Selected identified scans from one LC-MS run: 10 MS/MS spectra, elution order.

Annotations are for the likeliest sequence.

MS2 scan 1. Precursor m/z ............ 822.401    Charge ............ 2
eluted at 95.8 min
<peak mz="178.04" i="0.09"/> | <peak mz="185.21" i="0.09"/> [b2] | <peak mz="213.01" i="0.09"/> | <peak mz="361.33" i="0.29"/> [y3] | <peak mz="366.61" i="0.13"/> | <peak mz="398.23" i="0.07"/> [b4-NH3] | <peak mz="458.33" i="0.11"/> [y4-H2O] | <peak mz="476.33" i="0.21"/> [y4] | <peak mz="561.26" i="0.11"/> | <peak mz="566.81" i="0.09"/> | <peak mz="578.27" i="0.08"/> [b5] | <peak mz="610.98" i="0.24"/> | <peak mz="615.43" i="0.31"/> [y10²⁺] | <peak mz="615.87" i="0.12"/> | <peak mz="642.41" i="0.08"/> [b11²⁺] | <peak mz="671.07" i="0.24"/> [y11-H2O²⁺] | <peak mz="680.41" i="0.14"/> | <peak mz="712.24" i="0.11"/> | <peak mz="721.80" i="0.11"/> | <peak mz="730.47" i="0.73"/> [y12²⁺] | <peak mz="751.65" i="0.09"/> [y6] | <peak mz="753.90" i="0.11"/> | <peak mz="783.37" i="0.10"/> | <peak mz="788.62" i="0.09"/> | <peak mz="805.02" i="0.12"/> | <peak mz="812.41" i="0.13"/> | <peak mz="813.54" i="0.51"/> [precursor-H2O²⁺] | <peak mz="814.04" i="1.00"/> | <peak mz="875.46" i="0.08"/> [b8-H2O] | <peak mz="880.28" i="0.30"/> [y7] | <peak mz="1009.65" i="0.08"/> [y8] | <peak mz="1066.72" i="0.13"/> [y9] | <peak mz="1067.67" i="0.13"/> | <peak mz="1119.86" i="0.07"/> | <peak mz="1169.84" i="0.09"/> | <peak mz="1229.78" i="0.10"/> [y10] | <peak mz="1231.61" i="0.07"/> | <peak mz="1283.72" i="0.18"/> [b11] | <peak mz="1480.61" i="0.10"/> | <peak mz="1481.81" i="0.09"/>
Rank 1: ALTEYGEEFKDTIK (prob. 99%)
Elemental formula: C74H114N16O26; Backbone bonds with an ion: 8 of 13; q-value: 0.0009; From protein: ATP synthase subunit alpha (atpA, A0A975GEX2)

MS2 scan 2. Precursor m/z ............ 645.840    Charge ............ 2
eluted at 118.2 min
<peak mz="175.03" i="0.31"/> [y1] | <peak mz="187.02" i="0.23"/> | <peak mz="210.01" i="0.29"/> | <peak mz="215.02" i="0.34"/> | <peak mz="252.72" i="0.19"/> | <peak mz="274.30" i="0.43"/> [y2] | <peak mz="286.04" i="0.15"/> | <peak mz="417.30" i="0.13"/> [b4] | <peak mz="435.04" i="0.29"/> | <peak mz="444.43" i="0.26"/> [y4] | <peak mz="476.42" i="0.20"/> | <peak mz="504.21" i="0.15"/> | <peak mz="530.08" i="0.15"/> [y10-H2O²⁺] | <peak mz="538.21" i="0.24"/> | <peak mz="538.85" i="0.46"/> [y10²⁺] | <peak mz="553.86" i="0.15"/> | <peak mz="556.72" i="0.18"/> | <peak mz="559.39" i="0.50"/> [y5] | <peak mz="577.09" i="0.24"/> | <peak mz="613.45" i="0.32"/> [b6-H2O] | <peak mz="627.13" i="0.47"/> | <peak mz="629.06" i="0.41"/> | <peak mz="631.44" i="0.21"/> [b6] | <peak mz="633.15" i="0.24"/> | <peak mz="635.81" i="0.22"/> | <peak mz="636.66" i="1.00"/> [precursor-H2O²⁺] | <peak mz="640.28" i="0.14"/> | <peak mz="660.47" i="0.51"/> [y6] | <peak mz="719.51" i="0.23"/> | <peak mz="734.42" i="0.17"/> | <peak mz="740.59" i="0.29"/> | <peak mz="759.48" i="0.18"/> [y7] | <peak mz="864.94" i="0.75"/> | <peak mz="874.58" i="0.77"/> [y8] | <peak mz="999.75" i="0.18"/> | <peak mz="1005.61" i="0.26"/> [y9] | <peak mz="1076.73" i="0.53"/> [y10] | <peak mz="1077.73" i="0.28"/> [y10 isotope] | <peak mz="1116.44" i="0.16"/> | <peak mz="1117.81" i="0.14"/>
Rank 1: TIAMDVTDGLVR (prob. 99%)
Elemental formula: C54H95N15O19S; Backbone bonds with an ion: 9 of 11; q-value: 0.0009; From protein: ATP synthase subunit beta (atpD, A0A975B4D3)

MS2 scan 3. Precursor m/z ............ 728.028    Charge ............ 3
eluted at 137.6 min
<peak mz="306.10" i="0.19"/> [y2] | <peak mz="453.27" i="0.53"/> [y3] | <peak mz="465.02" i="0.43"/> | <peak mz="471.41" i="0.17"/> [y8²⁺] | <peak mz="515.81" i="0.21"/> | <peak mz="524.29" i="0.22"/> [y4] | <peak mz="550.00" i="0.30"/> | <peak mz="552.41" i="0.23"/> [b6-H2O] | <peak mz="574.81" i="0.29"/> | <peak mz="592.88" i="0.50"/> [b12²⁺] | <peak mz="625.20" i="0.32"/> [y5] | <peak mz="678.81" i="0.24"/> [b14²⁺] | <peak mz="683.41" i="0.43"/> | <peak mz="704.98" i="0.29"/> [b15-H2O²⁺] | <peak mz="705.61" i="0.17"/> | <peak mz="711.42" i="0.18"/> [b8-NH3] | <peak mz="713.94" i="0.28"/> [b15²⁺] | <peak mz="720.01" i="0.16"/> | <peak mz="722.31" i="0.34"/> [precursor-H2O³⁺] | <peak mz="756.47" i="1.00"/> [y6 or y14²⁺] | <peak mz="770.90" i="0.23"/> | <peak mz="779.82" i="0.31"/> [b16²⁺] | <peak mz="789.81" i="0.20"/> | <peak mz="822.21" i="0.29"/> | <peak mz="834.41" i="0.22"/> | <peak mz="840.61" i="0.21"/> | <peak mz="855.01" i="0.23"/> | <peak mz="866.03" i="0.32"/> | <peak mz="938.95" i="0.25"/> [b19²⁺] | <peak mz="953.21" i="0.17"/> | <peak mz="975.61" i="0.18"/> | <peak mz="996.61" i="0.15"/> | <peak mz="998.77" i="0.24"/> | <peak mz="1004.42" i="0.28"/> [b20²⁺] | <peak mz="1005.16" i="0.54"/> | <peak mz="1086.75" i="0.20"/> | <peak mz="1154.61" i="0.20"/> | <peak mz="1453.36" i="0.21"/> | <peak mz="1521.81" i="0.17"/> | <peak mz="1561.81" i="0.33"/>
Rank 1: SGKPVTTGDLEVGNAMTAFMR (prob. 90%)
Elemental formula: C92H152N26O31S2; Backbone bonds with an ion: 9 of 20; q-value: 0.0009; From protein: Formate--tetrahydrofolate ligase (fhs, A0A975GHH4)

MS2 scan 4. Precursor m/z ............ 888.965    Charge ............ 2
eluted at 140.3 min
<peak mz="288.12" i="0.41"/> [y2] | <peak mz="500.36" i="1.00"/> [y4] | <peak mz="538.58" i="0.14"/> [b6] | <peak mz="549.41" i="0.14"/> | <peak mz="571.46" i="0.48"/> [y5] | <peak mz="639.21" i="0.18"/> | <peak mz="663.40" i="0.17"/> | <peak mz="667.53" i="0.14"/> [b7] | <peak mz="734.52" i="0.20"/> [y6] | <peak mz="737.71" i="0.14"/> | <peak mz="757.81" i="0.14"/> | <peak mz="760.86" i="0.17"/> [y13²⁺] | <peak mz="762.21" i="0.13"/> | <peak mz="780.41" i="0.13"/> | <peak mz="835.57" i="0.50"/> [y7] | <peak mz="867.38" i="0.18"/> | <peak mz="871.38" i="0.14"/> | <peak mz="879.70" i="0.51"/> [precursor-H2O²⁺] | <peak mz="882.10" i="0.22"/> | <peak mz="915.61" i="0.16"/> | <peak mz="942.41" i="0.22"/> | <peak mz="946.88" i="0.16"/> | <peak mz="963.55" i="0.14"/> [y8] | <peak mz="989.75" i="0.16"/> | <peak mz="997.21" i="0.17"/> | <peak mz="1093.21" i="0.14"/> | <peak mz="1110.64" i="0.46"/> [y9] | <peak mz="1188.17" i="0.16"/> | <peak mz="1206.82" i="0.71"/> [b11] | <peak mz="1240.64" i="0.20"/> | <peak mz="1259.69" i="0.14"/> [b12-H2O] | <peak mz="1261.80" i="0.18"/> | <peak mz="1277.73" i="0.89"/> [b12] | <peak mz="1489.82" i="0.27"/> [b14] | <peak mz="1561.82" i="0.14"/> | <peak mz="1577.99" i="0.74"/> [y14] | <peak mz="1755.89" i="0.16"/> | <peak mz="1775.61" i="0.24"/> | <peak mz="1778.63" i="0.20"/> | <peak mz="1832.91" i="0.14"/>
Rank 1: AQGPLAEFQTYAPDLR (prob. 99%)
Elemental formula: C80H121N21O25; Backbone bonds with an ion: 10 of 15; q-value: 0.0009; From protein: Elongation factor G (fusA2, A0A975GGN0)

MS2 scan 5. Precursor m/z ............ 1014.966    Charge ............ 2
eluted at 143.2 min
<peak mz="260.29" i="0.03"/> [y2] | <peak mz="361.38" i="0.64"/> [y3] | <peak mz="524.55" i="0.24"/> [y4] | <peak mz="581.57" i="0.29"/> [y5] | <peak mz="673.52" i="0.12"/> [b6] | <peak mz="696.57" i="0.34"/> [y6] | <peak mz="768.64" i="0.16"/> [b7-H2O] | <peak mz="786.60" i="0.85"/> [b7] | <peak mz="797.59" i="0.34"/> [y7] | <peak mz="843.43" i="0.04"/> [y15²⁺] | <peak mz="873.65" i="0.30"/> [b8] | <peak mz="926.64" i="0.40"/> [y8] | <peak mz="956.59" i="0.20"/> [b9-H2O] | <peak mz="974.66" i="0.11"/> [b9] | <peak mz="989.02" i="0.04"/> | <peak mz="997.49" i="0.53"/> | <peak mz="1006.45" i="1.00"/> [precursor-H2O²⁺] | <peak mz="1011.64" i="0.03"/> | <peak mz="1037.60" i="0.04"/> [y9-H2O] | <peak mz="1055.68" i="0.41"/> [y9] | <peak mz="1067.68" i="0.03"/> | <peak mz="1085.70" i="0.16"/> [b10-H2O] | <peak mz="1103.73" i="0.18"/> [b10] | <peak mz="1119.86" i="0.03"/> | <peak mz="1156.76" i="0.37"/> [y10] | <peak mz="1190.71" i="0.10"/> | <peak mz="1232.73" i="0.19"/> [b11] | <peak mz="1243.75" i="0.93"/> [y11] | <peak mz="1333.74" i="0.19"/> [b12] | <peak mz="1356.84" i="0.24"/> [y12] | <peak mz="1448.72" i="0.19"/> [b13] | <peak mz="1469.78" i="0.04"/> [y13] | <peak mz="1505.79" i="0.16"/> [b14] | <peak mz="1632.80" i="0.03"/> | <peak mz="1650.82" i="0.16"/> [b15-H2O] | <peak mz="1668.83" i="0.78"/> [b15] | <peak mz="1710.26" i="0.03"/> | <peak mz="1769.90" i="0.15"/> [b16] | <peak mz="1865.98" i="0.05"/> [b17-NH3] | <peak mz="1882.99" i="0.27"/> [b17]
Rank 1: DLDSELLSTEETDGYTLK (prob. 99%)
Elemental formula: C86H137N19O37; Backbone bonds with an ion: 14 of 17; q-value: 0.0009; From protein: AprB (aprB, A6YCU0)

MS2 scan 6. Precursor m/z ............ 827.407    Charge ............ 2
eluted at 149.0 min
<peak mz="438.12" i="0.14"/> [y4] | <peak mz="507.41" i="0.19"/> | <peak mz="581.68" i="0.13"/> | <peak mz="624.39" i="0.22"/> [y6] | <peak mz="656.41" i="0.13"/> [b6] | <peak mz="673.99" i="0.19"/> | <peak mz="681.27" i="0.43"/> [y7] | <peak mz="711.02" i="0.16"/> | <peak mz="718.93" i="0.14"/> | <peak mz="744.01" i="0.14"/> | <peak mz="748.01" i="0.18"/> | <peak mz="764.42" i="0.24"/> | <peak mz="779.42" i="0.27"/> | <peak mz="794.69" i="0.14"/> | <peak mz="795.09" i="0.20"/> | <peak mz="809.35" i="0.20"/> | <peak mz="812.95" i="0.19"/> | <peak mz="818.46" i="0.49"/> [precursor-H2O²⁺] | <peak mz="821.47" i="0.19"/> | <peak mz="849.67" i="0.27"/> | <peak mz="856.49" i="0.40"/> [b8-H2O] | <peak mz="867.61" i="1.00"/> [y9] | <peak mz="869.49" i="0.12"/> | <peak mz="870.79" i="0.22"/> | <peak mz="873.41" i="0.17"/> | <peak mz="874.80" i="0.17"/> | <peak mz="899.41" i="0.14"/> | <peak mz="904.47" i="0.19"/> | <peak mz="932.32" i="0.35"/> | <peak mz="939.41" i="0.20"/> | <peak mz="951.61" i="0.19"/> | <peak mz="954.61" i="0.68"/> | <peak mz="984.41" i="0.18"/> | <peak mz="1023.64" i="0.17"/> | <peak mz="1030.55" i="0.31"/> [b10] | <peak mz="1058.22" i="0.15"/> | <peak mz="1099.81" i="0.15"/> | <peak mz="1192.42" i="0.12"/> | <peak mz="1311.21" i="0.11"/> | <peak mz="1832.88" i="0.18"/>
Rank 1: DIQDAIMSVGGEFGSK (prob. 90%)
Elemental formula: C70H112N18O26S; Backbone bonds with an ion: 5 of 15; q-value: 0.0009; From protein: C4-TRAP dicarboxylate transporter periplasmatic binding protein (dctP2, A0A975GGC3)

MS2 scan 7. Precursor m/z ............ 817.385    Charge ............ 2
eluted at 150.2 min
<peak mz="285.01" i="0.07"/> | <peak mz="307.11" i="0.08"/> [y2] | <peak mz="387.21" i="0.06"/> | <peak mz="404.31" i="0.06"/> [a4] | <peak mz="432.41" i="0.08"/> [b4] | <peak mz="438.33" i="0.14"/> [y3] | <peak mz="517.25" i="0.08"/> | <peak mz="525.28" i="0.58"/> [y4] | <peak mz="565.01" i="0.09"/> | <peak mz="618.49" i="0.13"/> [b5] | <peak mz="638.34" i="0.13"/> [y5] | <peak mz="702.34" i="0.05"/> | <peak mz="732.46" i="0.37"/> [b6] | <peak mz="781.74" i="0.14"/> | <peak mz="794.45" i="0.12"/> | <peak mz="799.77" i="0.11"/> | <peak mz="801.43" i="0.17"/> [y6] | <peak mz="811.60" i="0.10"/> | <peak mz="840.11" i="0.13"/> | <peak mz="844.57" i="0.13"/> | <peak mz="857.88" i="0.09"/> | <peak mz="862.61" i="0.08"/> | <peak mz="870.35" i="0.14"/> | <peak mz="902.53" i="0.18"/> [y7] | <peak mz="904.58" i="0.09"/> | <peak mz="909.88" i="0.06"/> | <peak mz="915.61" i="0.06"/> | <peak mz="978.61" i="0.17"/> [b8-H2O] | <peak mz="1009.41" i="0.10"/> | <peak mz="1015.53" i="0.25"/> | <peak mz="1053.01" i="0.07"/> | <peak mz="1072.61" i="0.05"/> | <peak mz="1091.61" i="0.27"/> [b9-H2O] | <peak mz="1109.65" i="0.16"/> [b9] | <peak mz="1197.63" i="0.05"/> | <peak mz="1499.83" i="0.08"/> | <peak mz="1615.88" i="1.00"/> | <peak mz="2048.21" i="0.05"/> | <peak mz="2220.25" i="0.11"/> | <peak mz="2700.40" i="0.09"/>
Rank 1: GINFWNTYISMC[Carbamidomethyl]K (prob. 99%)
Elemental formula: C74H108N18O20S2; Backbone bonds with an ion: 8 of 12; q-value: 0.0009; From protein: Uncharacterized protein (dnl_24960, A0A975GGF0)

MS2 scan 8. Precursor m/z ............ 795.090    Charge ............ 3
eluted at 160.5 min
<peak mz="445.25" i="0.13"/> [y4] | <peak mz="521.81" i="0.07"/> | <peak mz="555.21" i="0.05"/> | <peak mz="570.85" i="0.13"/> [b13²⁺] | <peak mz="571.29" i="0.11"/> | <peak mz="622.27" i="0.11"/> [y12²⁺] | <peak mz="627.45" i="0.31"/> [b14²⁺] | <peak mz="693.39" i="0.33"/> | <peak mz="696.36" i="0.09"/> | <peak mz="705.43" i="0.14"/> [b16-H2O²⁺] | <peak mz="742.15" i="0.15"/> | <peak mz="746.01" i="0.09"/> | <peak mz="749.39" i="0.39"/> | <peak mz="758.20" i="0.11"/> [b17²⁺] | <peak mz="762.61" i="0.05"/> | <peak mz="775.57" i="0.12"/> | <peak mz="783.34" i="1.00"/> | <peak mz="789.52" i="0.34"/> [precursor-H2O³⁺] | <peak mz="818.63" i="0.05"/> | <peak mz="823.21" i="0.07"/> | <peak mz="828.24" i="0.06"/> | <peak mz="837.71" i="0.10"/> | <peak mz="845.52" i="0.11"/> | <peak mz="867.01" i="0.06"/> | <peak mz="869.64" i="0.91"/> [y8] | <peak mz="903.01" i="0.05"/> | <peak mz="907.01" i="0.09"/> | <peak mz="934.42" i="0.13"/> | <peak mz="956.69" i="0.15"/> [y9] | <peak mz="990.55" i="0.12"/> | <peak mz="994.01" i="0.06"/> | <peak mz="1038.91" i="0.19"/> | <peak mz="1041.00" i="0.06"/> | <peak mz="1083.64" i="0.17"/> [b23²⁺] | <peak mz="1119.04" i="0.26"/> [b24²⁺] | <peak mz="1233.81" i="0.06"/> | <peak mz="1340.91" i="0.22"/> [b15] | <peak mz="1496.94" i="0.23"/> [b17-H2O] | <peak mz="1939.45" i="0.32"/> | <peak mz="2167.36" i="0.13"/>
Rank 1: GIGAAAMGFGHAVISSSPIDVNLAK (prob. 90%)
Elemental formula: C105H171N29O32S; Backbone bonds with an ion: 8 of 24; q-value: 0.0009; From protein: Acetyl-CoA decarbonylase/synthase complex, subunit delta (cdhD, A0A975B9A4)

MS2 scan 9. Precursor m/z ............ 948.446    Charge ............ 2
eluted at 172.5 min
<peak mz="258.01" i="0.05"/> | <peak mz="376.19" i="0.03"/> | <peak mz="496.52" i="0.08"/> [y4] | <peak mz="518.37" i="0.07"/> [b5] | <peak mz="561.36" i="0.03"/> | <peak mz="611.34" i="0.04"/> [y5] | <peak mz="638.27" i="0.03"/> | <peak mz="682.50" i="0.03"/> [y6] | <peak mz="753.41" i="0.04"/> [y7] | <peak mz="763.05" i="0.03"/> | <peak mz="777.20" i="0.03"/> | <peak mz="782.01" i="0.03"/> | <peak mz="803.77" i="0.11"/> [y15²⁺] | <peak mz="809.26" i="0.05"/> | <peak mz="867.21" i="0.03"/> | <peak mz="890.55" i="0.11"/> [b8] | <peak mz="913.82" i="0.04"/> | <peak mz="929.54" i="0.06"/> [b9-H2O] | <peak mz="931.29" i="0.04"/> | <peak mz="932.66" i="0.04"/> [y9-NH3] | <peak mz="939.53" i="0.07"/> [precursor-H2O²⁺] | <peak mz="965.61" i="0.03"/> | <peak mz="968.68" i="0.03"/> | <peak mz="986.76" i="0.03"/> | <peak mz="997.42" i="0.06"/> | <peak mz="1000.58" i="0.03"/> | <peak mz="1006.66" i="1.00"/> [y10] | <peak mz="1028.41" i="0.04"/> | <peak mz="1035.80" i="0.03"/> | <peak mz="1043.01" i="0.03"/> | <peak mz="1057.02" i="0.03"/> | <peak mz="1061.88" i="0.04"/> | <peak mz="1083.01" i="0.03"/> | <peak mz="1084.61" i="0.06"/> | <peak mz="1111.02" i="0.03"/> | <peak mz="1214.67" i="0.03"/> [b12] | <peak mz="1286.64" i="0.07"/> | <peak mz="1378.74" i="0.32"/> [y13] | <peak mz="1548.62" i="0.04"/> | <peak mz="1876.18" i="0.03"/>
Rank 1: AAFLDPFQGPVAADFAMK (prob. 90%)
Elemental formula: C89H130N20O24S; Backbone bonds with an ion: 7 of 17; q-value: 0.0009; From protein: Amino acid ABC transporter, substrate binding protein (dnl_43310, A0A975GHW3)

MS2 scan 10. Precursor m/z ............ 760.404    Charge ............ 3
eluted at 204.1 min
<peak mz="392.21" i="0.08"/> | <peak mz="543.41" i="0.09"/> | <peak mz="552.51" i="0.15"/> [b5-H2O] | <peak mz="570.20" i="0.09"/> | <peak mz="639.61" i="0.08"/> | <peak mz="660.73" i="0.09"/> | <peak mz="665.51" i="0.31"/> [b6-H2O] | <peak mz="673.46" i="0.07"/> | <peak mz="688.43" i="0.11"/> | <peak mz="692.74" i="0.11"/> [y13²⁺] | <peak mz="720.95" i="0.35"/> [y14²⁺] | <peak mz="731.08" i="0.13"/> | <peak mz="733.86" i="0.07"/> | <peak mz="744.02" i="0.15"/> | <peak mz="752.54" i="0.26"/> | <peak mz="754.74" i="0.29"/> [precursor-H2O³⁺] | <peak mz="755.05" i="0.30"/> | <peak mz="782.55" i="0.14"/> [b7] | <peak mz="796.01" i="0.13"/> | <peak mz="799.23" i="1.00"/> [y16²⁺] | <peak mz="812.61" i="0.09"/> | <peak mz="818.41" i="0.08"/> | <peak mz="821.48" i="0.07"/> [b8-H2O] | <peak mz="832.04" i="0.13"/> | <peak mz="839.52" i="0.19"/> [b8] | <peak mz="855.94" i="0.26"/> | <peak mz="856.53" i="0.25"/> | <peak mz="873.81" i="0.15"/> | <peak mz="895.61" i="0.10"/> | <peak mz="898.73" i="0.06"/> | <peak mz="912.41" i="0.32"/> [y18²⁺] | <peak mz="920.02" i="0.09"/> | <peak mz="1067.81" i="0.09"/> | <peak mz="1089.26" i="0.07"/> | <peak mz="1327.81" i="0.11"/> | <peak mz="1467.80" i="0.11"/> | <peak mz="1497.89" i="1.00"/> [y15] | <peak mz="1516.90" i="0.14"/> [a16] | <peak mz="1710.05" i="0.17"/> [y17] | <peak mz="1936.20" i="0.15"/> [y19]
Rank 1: EVDILIVGGGMAAC[Carbamidomethyl]GTAFEIKK (prob. 90%)
Elemental formula: C100H167N25O31S2; Backbone bonds with an ion: 7 of 21; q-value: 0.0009; From protein: AprA (aprA, A6YCU1)

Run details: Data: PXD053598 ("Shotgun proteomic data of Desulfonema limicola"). Sample: Desulfonema limicola str. Jadebusen. Sample conditions: strain: Jadebusen; material: cells; extract: whole-cell urea/thiourea lysate, tryptic in-solution digest (shotgun). Cleavage enzyme: trypsin. Which instrument? Bruker Daltonics amaZon series. Fragment masses are of low resolution, good to about 0.5 m/z.